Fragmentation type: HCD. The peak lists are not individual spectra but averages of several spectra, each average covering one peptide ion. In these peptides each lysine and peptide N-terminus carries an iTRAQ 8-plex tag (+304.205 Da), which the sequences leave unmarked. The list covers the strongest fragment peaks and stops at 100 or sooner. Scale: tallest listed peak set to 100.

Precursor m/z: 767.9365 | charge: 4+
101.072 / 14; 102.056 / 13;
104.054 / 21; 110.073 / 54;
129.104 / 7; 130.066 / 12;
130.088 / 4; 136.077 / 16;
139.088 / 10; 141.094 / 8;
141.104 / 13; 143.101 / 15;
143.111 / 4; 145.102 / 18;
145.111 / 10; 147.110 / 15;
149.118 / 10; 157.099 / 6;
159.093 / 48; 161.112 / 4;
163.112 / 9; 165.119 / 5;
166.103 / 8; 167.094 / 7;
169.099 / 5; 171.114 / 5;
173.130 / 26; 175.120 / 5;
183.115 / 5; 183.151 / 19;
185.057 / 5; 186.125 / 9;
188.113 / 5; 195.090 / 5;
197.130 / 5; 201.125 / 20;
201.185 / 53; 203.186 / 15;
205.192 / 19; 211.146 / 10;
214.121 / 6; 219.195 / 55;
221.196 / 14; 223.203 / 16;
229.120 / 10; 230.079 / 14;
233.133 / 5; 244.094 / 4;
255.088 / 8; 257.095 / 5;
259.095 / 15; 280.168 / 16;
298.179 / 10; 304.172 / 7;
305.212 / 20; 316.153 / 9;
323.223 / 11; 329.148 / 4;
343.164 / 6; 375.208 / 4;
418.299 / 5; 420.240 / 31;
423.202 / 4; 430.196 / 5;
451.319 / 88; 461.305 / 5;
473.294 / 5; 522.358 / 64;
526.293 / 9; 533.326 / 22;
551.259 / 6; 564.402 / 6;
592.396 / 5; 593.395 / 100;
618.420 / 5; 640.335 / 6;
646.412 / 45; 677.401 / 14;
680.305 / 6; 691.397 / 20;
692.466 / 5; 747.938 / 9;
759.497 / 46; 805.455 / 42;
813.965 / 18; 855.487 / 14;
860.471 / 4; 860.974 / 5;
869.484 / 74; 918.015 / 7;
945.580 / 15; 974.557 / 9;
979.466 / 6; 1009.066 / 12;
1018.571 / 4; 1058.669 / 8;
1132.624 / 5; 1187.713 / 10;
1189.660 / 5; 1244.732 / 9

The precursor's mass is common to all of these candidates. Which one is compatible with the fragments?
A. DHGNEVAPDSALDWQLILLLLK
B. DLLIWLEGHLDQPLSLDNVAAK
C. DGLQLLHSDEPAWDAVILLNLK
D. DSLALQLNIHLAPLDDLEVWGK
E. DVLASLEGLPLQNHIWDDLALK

Which one? B, DLLIWLEGHLDQPLSLDNVAAK.

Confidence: secure
Fragment assignments:
| m/z | ion |
|---|---|
| 101.072 | imm(Q) |
| 102.056 | imm(E) |
| 110.073 | imm(H) |
| 159.093 | imm(W) |
| 167.094 | int(GH-CO) |
| 171.114 | int(VA) |
| 173.130 | int(LS-CO) |
| 183.115 | int(LS-H2O) |
| 183.151 | int(PL-CO) |
| 186.125 | int(NV-CO) |
| 195.090 | int(GH) |
| 201.125 | int(LS) |
| 211.146 | int(PL) |
| 214.121 | int(NV) |
| 229.120 | int(LD) |
| 230.079 | int(DN) |
| 244.094 | int(DQ) |
| 280.168 | int(PLS-H2O) |
| 298.179 | int(PLS) |
| 305.212 | tag ion |
| 316.153 | int(SLD) |
| 329.148 | int(DNV) |
| 343.164 | int(LDN) |
| 420.240 | b1 |
| 423.202 | int(GHLD) |
| 430.196 | int(SLDN) |
| 451.319 | y1 |
| 522.358 | y2 |
| 526.293 | int(PLSLD) |
| 533.326 | b2 |
| 593.395 | y3 |
| 618.420 | a3 |
| 640.335 | int(PLSLDN) |
| 646.412 | b3 |
| 691.397 | b9^2+ |
| 692.466 | y4 |
| 747.938 | b10^2+ |
| 759.497 | b4 |
| 805.455 | b11^2+ |
| 860.471 | b12-H2O^2+ |
| 860.974 | b12-NH3^2+ |
| 869.484 | b12^2+ |
| 918.015 | b13^2+ |
| 945.580 | b5 |
| 974.557 | b14^2+ |
| 1009.066 | b15-H2O^2+ |
| 1058.669 | b6 |
| 1187.713 | b7 |
| 1244.732 | b8 |